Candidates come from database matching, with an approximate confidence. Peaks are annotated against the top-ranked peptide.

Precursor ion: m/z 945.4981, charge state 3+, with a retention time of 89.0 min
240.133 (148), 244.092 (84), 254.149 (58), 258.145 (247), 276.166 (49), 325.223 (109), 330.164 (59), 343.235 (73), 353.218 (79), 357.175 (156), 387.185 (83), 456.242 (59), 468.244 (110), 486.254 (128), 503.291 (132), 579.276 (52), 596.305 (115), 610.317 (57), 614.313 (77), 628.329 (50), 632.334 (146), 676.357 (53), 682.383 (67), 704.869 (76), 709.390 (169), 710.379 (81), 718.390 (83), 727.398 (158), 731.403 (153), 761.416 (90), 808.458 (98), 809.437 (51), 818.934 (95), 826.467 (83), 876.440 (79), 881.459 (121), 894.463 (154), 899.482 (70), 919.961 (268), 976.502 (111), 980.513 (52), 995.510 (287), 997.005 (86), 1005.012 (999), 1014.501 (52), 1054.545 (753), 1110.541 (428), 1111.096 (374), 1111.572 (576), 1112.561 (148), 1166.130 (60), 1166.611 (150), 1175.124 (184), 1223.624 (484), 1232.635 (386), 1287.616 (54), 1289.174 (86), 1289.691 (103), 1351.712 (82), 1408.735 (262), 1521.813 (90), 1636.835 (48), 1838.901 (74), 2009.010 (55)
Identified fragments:
276.166	y2 +TR
503.291	y4 +QV
632.334	y5 +E
731.403	y6 +V
894.463	y7 +Y
995.510	y8 +T
1110.541	y9 +D
1223.624	y10 +L
1351.712	y11 +K
676.357	y11++
1408.735	y12 +G
704.869	y12++
1521.813	y13 +L
761.416	y13++
1636.835	y14 +D
818.934	y14++
876.440	y15++ +D
1838.901	y16 +S
919.961	y16++
976.502	y17++ +L
2009.010	y18 +G
1005.012	y18++
1054.545	y19++ +V
1111.096	y20++ +L
1175.124	y21++ +Q
1232.635	y22++ +D
1289.174	y23++ +L
258.145	b3 +VGT
486.254	b5 +LD
614.313	b6 +Q
727.398	b7 +L
826.467	b8 +V
1166.611	b22++
1166.130	y21-H2O++
240.133	b3-H2O
353.218	b4-H2O
468.244	b5-H2O
596.305	b6-H2O
709.390	b7-H2O
710.379	b7-NH3
808.458	b8-H2O
809.437	b8-NH3
244.092	internal DQ
330.164	internal TLD
357.175	internal LDQ
387.185	internal GTLD
456.242	internal DQLV
Candidates:
- VGTLDQLVGLSDDLGKLDTYVEQVTR, 99%
Chemical formula: C123H204N32O44
Monoisotopic mass: 2833.4709 Da
Mass error: +0.5 ppm
Bond coverage: 21 of 25
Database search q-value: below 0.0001
Precursor neutral mass: 2833.472 Da

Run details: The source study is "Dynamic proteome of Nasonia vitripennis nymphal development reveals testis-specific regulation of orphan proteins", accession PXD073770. Organism of origin: Nasonia vitripennis. Proteolysis was carried out with trypsin. Instrument = Q Exactive HF.